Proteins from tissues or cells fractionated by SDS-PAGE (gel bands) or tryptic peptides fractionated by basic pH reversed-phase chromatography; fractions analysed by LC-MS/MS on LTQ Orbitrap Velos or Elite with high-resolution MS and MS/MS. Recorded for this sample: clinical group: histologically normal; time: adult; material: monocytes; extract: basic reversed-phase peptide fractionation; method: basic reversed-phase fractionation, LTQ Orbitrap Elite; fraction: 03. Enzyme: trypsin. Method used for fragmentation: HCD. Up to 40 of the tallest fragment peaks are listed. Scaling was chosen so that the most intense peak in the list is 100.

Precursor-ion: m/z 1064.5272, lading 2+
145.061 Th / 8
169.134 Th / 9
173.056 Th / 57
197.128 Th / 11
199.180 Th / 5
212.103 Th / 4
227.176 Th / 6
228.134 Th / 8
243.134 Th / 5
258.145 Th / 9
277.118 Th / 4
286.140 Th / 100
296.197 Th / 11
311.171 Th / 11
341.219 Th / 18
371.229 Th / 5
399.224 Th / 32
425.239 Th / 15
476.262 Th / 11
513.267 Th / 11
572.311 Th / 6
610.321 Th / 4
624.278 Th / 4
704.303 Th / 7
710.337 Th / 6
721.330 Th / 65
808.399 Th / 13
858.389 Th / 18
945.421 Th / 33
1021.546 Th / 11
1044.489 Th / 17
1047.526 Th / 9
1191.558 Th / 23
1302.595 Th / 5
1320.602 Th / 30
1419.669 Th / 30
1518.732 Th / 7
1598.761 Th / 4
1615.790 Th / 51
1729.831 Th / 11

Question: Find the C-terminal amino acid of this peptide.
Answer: The residue is arginine (R).

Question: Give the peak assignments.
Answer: 624.278 [y5], 721.330 [y6], 858.389 [y7], 945.421 [y8], 1044.489 [y9], 1191.558 [y10], 1320.602 [y11], 1419.669 [y12], 710.337 [y12^2], 1518.732 [y13], 1615.790 [y14], 808.399 [y14^2], 1729.831 [y15], 173.056 [b1], 286.140 [b2], 399.224 [b3], 513.267 [b4], 610.321 [b5], 704.303 [y6-NH3], 1302.595 [y11-H2O], 1598.761 [y14-NH3], 145.061 [a1], 258.145 [a2], 371.229 [a3], 169.134 [internal PV-CO], 197.128 [internal PV], 199.180 [internal LL-CO], 212.103 [internal NP], 227.176 [internal LL], 228.134 [internal LN], 277.118 [internal EF], 296.197 [internal PVV], 311.171 [internal NPV], 341.219 [internal LLN], 425.239 [internal PVVE], 572.311 [internal PVVEF]

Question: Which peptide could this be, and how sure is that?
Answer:
#1 (+43.01)-ELLNPVVEFVSHPSTTC(+57.02)R [confident]

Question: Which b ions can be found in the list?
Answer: b1, b2, b3, b4 and b5.

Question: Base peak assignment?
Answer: m/z 286.140 = b2; the first 2 residues (EL), charge 1+.

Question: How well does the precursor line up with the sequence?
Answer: Error in ppm: -1.0 (calculated m/z 1064.5282).